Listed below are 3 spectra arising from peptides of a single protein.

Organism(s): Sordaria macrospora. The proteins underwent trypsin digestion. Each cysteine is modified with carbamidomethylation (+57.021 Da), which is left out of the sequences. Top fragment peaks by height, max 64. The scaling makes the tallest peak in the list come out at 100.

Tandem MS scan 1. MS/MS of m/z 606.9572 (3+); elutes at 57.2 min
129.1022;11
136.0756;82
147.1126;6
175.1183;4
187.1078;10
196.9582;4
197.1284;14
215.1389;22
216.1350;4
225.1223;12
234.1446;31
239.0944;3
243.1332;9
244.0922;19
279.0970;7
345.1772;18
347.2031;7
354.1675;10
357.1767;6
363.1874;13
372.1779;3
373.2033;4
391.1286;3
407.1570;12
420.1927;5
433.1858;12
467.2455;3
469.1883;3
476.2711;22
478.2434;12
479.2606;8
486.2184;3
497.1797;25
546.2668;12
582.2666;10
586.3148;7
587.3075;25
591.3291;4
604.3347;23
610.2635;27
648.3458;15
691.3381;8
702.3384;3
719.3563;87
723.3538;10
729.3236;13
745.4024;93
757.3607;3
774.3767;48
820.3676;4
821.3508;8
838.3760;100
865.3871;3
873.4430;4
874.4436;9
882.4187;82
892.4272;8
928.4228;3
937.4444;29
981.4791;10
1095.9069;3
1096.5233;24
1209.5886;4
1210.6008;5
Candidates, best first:
* M[+15.9949]PDHLLDVYDQLESK (prob. 99%)
Fragment matches: 838.38: b7, 719.36: y6, 882.42: y7, 136.08: immonium Y, 774.38: b7-CH4SO, 234.14: y2, 937.44: b8, 610.26: b5, 587.31: y5-NH3, 497.18: b4, 1096.52: y9, 604.33: y5, 215.14: int. LE-CO, 476.27: y4, 244.09: int. DQ, 345.18: y3-H2O, 363.19: y3, 546.27: b5-CH4SO, 433.19: b4-CH4SO, 225.12: int. LE-H2O, 407.16: int. YDQ, 129.10: y1-H2O, 981.48: y8, 723.35: b6, 582.27: a5, 243.13: int. LE, 691.34: int. PDHLLD, 479.26: int. DHLL, 586.31: y5-H2O, 279.10: int. YD, 357.18: int. DQL, 147.11: y1, 1210.60: y10 M+1, 820.37: b7-H2O, 1209.59: y10, 873.44: b8-CH4SO, 216.14: y2-H2O, 486.22: int. DQLE, 469.19: a4, 865.39: y7-NH3

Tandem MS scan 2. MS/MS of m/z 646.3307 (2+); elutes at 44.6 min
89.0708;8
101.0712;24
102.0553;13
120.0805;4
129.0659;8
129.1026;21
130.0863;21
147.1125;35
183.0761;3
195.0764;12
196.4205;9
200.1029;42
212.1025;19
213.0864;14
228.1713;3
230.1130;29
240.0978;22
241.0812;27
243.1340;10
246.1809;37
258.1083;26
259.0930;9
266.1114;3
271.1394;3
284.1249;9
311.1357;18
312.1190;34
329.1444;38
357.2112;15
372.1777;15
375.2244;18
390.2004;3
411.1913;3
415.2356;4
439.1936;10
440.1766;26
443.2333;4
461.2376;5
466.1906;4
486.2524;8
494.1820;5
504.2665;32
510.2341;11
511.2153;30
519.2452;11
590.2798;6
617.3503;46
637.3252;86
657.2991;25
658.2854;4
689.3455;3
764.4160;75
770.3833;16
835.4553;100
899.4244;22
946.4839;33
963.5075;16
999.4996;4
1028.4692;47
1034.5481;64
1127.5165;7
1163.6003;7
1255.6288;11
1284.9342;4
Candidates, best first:
* QEAQAFLEEVK (prob. 99%)
Fragment matches: 835.46: y7, 637.33: p-H2O++, 764.42: y6, 1034.55: y9, 1028.47: b9-H2O, 617.35: y5, 200.10: int. AQ, 329.14: b3, 246.18: y2, 147.11: y1, 312.12: b3-NH3, 946.48: y8-NH3, 504.27: y4, 511.22: b5-NH3, 230.11: a2, 241.08: b2-NH3, 440.18: b4-NH3, 258.11: b2, 657.30: b6-H2O, 101.07: a1, 240.10: b2-H2O, 899.42: b8-H2O, 130.09: y1-NH3, 129.10: y1-H2O, 375.22: y3, 311.14: b3-H2O, 963.51: y8, 770.38: b7-H2O, 357.21: y3-H2O, 372.18: int. LEE, 102.06: immonium E, 519.25: int. FLEE, 510.23: b5-H2O, 439.19: b4-H2O, 243.13: int. LE, 259.09: int. EE, 486.25: y4-H2O, 1163.60: y10, 461.24: int. AFLE, 658.29: b6-NH3, 120.08: immonium F, 271.14: int. AQA, 228.17: y2-H2O, 390.20: int. FLE

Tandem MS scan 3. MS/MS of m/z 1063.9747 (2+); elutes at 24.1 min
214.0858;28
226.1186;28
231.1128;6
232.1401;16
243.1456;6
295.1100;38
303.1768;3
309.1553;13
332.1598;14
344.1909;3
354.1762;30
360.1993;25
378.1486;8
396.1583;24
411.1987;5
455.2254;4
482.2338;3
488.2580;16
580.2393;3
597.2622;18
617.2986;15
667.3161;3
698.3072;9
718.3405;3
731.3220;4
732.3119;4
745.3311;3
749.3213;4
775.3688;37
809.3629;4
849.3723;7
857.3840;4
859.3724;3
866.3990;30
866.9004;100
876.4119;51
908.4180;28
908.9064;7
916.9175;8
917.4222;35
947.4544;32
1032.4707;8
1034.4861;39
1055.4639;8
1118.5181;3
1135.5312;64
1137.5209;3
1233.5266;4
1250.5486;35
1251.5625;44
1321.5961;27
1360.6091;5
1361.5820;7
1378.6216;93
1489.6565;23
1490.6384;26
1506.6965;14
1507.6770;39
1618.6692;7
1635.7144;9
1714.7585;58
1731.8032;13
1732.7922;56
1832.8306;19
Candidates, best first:
* FM[+15.9949]TPQQGADTSATGTEQGAGR (prob. 99%)
Fragment matches: 1378.62: y15, 1135.53: y12, 1714.76: y18-NH3, 876.41: y9, 1251.56: y13 M+1, 1034.49: y11, 295.11: b2, 775.37: y8, 1250.55: y13, 947.45: y10, 866.40: y18++, 354.18: int. PQQ, 226.12: int. PQ, 908.42: y19-NH3++, 1321.60: y14, 360.20: y4, 396.16: b3, 1489.66: y16-NH3, 1832.83: y19, 597.26: int. PQQGAD, 488.26: y5, 232.14: y2, 617.30: y6, 1506.70: y16, 332.16: b3-CH4SO, 1731.80: y18, 378.15: b3-H2O, 1055.46: p-NH3++, 916.92: y19++, 1361.58: y15-NH3, 231.11: b2-CH4SO, 1360.61: y15-H2O, 411.20: int. PQQG, 1233.53: b12-H2O, 732.31: b6-NH3, 749.32: b6, 809.36: y17-NH3++, 731.32: b6-H2O, 455.23: int. TPQQ, 857.38: y18-H2O++, 1118.52: y12-NH3, 745.33: y16-NH3++, 303.18: y3, 718.34: y7, 482.23: int. PQQGA, 859.37: b8-H2O

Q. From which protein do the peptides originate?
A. Importin N-terminal domain-containing protein (SMACR_03497, A0A8S8ZF36).

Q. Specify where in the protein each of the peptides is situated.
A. QEAQAFLEEVK (36-46), MPDHLLDVYDQLESK (637-651), FMTPQQGADTSATGTEQGAGR (1237-1257).

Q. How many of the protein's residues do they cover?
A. 4% of the sequence (47 out of 1275 residues).